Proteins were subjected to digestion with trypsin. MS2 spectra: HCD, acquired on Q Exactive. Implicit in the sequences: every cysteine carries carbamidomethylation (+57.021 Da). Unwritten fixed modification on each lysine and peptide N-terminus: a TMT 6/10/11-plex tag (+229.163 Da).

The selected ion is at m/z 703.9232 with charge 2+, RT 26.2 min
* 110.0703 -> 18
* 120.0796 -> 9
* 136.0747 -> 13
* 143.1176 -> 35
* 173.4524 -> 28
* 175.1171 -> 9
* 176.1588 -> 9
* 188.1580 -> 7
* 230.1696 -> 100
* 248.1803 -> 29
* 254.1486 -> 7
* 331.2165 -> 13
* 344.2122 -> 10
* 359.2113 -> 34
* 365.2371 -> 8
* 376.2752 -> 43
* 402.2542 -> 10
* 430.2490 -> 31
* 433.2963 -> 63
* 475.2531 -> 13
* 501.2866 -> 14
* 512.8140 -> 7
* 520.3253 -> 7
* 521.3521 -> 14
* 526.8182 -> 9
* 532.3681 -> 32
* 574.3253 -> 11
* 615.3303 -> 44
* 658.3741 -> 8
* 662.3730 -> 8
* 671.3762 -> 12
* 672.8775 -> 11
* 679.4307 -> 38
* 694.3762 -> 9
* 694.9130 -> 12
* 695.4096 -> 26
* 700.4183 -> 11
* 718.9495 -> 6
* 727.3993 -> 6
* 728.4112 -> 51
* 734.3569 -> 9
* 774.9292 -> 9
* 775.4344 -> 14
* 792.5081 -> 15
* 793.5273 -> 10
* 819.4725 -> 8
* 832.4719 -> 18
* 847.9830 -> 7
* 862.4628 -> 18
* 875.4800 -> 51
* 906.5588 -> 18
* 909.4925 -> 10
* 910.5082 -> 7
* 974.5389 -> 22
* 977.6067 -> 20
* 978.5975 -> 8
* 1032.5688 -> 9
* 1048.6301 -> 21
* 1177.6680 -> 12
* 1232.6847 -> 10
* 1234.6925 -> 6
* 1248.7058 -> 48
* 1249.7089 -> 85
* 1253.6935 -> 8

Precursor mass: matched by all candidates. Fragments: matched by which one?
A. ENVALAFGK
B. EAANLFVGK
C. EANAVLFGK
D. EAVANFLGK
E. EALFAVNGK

B fits best. Compare the matched b and y ions: 5 for A, 14 for B, 9 for C, 7 for D and 7 for E.

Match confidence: 99%
Fragment ions: 120.08 [imm F], 230.17 [tag ion], 331.22 [a1], 359.21 [b1], 376.28 [y1], 402.25 [a2], 430.25 [b2], 433.30 [y2], 501.29 [b3], 532.37 [y3], 615.33 [b4], 679.43 [y4], 694.91 [p-H2O²⁺], 695.41 [p-NH3²⁺], 700.42 [a5], 728.41 [b5], 792.51 [y5], 875.48 [b6], 906.56 [y6], 974.54 [b7], 1048.63 [y8]